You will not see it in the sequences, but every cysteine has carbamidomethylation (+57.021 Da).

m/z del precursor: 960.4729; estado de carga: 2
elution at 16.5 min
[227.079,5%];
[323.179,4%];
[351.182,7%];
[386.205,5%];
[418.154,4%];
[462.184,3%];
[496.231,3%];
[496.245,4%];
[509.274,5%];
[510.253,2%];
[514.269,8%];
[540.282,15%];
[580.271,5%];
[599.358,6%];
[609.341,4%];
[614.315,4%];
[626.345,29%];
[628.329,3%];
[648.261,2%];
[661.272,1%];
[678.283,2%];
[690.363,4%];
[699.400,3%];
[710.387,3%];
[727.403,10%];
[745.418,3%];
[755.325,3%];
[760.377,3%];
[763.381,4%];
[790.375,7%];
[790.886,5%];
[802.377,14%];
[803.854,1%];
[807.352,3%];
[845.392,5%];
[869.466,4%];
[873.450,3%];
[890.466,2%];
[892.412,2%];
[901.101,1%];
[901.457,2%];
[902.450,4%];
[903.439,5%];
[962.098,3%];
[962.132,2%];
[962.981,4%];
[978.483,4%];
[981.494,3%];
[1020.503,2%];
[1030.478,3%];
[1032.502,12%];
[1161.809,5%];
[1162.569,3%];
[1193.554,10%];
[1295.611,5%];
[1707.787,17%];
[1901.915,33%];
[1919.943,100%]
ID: IVENGITYEVDFAQGHK, 90%
Elemental formula: C86H130N22O28 | Calculated mass: 1918.9425 Da | Cleavages seen: 7 of 16 | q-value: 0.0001 | Protein match: PUA domain containing protein (Amuc_1818, B2UN25) | Position in protein: 224-240 | Residues the ladder does not order: I1-V2, E3-I6, D11-F12, A13-K17
Peaks accounted for: [(323.179, "y3-H2O"), (496.245, "b5-NH3"), (540.282, "y5"), (626.345, "b6"), (699.400, "a7"), (727.403, "b7"), (802.377, "y7"), (845.392, "y15-H2O^2"), (873.450, "b8-NH3"), (890.466, "b8"), (901.457, "y8"), (1030.478, "y9"), (1193.554, "y10"), (1707.787, "y15"), (1919.943, "prec")]

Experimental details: Organism of origin: Akkermansia muciniphila ATCC BAA-835. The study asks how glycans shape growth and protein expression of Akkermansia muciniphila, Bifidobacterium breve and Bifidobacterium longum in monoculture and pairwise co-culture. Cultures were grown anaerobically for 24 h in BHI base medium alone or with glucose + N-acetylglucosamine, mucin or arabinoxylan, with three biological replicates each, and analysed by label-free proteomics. The proteins underwent trypsin digestion. MS instrument: timsTOF Pro.